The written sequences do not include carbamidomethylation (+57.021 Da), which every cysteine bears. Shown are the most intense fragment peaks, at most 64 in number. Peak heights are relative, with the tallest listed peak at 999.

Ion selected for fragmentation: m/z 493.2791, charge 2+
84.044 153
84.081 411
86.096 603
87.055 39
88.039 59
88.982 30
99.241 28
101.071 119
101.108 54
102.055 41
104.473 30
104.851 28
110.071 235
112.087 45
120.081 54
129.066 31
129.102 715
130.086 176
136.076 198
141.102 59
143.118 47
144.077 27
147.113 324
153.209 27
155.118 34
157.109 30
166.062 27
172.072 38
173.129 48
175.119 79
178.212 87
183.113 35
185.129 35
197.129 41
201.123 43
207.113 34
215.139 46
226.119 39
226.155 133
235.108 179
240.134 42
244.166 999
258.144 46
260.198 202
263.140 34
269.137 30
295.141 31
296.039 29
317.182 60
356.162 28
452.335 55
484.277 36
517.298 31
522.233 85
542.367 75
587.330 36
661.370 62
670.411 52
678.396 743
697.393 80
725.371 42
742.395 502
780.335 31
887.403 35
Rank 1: no reliable match

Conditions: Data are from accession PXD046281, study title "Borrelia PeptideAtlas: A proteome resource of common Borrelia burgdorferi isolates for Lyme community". Taxon: Borreliella burgdorferi. Conditions of this sample: run type: fraction series; strain: B31-5A4; extract: total proteome, high pH reversed-phase fractionation; fraction: fraction 12.